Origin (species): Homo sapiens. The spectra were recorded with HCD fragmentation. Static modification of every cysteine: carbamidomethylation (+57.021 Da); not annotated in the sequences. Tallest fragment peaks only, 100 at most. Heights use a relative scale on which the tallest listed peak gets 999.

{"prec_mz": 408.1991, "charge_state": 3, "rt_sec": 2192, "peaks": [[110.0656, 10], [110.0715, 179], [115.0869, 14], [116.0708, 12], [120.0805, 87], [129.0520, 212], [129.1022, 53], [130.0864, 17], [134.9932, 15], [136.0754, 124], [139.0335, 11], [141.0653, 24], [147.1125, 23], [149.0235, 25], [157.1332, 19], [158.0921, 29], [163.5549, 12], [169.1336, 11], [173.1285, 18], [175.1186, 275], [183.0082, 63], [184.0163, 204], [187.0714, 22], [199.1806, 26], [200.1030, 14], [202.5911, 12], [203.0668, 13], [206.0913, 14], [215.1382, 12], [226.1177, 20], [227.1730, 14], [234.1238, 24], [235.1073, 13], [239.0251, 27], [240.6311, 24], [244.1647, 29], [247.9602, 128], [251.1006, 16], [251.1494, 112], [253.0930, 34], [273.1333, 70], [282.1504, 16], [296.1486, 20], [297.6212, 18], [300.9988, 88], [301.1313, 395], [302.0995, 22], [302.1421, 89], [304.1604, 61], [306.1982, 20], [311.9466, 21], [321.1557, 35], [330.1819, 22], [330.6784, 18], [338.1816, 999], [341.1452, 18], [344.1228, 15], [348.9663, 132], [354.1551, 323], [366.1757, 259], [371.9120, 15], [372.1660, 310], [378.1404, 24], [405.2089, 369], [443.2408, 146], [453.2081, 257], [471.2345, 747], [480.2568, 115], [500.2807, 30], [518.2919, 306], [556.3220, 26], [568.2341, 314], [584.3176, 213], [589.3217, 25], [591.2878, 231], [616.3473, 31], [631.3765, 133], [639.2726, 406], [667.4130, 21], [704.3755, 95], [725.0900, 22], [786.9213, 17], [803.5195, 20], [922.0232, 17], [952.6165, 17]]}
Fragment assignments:
110.0715 → H immonium
136.0754 → Y immonium
158.0921 → y1-NH3
175.1186 → y1
187.0714 → internal-AD
235.1073 → internal-YA
273.1333 → a2
301.1313 → b2
302.0995 → internal-ADD
321.1557 → y2-NH3
338.1816 → y2
354.1551 → b3-H2O
372.1660 → b3
443.2408 → a4
453.2081 → y3
471.2345 → b4
556.3220 → a5
568.2341 → y4
584.3176 → b5
639.2726 → y5
Peptide call: HYAVLADDYR
Estimated confidence: 99%
Modifications: none
Error: -1.9 ppm
Explained intensity: 57%
Bond coverage: 8 of 9
Species: Homo sapiens
Precursor neutral mass: 1221.575 Da
Order taken from the database: H1-Y2